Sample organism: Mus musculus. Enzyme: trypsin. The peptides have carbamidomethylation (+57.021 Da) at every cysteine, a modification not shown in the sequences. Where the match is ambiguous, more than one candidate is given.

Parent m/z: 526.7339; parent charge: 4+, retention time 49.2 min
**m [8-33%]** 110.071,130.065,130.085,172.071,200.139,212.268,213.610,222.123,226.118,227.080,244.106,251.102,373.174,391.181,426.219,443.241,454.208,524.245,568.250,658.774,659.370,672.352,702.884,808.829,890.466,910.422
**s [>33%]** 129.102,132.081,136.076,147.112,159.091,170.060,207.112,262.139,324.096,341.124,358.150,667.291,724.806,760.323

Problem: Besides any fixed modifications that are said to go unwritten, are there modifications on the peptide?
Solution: Yes (deamidation on N7).

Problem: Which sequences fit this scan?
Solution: {"WGNINAN(+0.98)GNDHYNNKEDK": "98%"}

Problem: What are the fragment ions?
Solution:
* 110.07 = Imm-H
* 129.10 = y1-H2O
* 130.09 = y1-NH3
* 136.08 = Imm-Y
* 147.11 = y1
* 159.09 = Imm-W
* 172.07 = int(GN)
* 244.11 = b2
* 262.14 = y2
* 341.12 = b3-NH3
* 358.15 = b3
* 373.17 = y3-H2O
* 391.18 = y3
* 454.21 = b4-NH3
* 524.25 = y8++
* 568.25 = b5-NH3
* 658.77 = y11-NH3++
* 667.29 = y11++
* 724.81 = y12++
* 760.32 = y13++
* 808.83 = y14-NH3++
* 910.42 = y7